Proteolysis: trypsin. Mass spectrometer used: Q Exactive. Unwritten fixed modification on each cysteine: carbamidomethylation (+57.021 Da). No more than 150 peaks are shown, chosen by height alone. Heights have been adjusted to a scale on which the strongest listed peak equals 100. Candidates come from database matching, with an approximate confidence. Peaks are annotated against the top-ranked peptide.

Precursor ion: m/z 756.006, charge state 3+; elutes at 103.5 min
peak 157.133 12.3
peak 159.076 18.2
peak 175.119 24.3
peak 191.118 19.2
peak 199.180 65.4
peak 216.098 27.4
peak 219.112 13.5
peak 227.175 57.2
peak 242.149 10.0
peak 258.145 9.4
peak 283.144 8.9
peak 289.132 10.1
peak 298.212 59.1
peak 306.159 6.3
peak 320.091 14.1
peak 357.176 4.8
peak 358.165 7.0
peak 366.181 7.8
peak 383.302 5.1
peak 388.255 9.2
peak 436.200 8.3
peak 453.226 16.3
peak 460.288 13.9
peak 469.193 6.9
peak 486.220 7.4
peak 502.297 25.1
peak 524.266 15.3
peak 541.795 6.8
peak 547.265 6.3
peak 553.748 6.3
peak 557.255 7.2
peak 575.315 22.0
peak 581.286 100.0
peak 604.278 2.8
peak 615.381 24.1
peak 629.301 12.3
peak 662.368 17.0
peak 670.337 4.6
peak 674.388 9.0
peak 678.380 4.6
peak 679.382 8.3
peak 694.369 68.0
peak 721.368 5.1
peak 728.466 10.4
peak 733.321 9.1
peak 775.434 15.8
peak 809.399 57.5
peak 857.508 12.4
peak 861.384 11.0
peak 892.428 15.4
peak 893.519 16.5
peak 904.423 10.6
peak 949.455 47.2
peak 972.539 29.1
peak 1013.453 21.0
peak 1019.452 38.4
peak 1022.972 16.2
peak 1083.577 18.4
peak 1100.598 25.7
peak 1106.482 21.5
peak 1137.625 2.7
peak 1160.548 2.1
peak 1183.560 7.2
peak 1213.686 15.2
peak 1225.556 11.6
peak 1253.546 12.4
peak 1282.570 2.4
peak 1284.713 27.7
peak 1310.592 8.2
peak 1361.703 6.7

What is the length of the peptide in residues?
Peptide length = 22 residues.

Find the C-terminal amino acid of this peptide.
R (arginine).

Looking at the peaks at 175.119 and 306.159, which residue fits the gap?
The difference is 131.040, which corresponds to methionine (M), residue mass 131.040.

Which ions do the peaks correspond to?
175.119  y1
306.159  y2
453.226  y3
524.266  y4
581.286  y5
694.369  y6
809.399  y7
1013.453  y9
159.076  b2
216.098  b3
629.301  b7
904.423  b10
1019.452  b11
1106.482  b12
553.748  b12 2+
1253.546  b13
1310.592  b14
289.132  y2-NH3
436.200  y3-NH3
892.428  y8-CH4SO
949.455  y9-CH4SO
1183.560  y11-CH4SO
1225.556  a13
242.149  int LGA
320.091  int GM(+15.99)D
357.176  int DLGA

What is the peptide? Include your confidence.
{"TGGAADRFGADSFGM(+15.99)DLGAFMR": "very high, 99%"}

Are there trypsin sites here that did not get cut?
1, after R7.